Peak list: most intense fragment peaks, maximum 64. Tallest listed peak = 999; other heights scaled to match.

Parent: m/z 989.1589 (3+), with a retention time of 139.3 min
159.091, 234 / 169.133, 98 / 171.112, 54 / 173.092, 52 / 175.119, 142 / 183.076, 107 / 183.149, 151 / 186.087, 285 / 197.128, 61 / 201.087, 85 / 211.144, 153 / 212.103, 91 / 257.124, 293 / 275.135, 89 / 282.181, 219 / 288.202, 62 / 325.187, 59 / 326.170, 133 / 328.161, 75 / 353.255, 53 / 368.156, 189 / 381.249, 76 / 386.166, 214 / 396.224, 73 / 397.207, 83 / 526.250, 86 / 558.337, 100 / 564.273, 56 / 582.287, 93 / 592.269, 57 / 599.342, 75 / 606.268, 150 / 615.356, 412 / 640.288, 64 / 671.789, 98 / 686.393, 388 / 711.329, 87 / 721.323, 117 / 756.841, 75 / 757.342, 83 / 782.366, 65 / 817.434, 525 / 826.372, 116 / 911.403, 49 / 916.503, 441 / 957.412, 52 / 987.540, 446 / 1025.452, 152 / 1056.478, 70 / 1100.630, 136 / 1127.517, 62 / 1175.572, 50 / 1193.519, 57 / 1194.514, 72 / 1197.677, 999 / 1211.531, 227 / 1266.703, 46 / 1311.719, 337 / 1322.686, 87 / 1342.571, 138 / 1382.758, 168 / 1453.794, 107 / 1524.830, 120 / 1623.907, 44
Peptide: EAGQPVEAENWMVAAANPLAVMAGGNVLR
Confidence: confident
Observed mass: 2964.455 Da; Order not shown by the fragments: E1-A2, G3-Q4, P5-V6, G25-V27
Labelled peaks:
159.091, 234 (imm(W)) / 169.133, 98 (int. PV-CO) / 171.112, 54 (int. VA) / 173.092, 52 (a2) / 175.119, 142 (y1) / 183.076, 107 (b2-H2O) / 183.149, 151 (int. PL-CO) / 186.087, 285 (int. GQ) / 197.128, 61 (int. PV) / 201.087, 85 (b2) / 211.144, 153 (int. PL) / 212.103, 91 (int. NP) / 257.124, 293 (int. AGQ) / 275.135, 89 (none) / 282.181, 219 (int. PLA) / 288.202, 62 (y2) / 325.187, 59 (int. QPV) / 326.170, 133 (int. PVE) / 328.161, 75 (int. AAAN) / 353.255, 53 (none) / 368.156, 189 (b4-H2O) / 381.249, 76 (int. PLAV) / 386.166, 214 (b4) / 396.224, 73 (int. ANPL) / 397.207, 83 (int. PVEA) / 526.250, 86 (int. PVEAE) / 558.337, 100 (y5) / 564.273, 56 (b6-H2O) / 582.287, 93 (b6) / 592.269, 57 (none) / 599.342, 75 (y12++) / 606.268, 150 (none) / 615.356, 412 (y6) / 640.288, 64 (none) / 671.789, 98 (none) / 686.393, 388 (y7) / 711.329, 87 (b7) / 721.323, 117 (none) / 756.841, 75 (none) / 757.342, 83 (none) / 782.366, 65 (b8) / 817.434, 525 (y8) / 826.372, 116 (none) / 911.403, 49 (b9) / 916.503, 441 (y9) / 957.412, 52 (none) / 987.540, 446 (y10) / 1025.452, 152 (b10) / 1056.478, 70 (none) / 1100.630, 136 (y11) / 1127.517, 62 (none) / 1175.572, 50 (none) / 1193.519, 57 (b11-H2O) / 1194.514, 72 (b11-NH3) / 1197.677, 999 (y12) / 1211.531, 227 (b11) / 1266.703, 46 (none) / 1311.719, 337 (y13) / 1322.686, 87 (none) / 1342.571, 138 (b12) / 1382.758, 168 (y14) / 1453.794, 107 (y15) / 1524.830, 120 (y16) / 1623.907, 44 (y17)

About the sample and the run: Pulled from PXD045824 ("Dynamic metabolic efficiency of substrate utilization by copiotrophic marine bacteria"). Organisms in this study: Alteromonas macleodii and Ruegeria pomeroyi DSS-3. Conditions of this sample: strain: DSS-3; material: cells; medium: glucose + acetate. Digested with trypsin. Analysis was carried out on Orbitrap Fusion.